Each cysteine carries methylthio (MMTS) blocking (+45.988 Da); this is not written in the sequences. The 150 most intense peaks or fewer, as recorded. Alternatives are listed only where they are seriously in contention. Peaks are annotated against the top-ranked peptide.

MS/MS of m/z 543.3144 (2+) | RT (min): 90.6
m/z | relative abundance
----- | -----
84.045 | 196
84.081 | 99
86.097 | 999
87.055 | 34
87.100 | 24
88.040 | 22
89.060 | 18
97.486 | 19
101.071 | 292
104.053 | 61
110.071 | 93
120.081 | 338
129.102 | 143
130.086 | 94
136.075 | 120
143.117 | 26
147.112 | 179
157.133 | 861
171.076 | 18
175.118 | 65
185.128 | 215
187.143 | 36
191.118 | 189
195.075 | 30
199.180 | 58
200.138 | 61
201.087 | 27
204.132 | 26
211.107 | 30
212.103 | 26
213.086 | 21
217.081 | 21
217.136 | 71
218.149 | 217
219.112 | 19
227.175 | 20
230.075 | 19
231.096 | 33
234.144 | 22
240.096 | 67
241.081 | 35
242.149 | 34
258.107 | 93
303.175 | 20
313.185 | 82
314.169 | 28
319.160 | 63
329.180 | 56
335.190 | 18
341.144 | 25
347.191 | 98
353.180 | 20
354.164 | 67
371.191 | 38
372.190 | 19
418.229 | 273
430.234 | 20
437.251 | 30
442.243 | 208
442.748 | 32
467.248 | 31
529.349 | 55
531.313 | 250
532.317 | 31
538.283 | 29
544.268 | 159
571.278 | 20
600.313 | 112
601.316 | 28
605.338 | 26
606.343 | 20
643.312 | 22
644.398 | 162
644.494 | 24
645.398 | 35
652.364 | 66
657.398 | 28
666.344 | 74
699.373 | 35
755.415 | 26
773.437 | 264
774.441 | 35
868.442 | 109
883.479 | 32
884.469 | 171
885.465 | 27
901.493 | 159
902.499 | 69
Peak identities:
y1 +K: 147.112
y2 +A: 218.149
y3 +E: 347.191
y4 +A: 418.229
y5 +L: 531.313
y6 +I: 644.398
y7 +E: 773.437
y8 +Q: 901.493
b2 +AI: 185.128
b3 +Q: 313.185
y1-H2O: 129.102
y1-NH3: 130.086
y2-H2O: 200.138
y3-H2O: 329.180
y8-H2O: 883.479
y8-NH3: 884.469
y8-H2O++: 442.243
b5-NH3: 538.283
a2: 157.133
internal IL-CO: 199.180
internal AE: 201.087
internal IL: 227.175
internal QE-H2O: 240.096
internal IQ: 242.149
internal QE: 258.107
internal LAE: 314.169
internal IQE-H2O: 353.180
internal IQE: 371.191
Imm-E-H2O: 84.045
Imm-K-NH3: 84.081
Imm-L/I: 86.097
Imm-Q: 101.071
Imm-L/I M+1: 87.100
internal IQE M+1: 372.190
y8-H2O++ M+1: 442.748
y5 M+1: 532.317
y6 M+1: 645.398
y7 M+1: 774.441
y8-NH3 M+1: 885.465
y8 M+1: 902.499
Peptide call: AIQEILAEAK 99%
Cleavages seen: 8 of 9
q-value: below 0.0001
Protein match: Probable oxidoreductase ENV9 (ENV9, Q08651)
Organism: Saccharomyces cerevisiae
Precursor neutral mass: 1084.614 Da
Residues the ladder does not order: A1-I2

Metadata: The sample was taken from Saccharomyces cerevisiae. Experimental condition: material: whole cell lysate, affinity pulldown eluate; medium: YPD; time: mid-exponential phase. The digesting enzyme was trypsin. The experiment used Q Exactive as its mass spectrometer.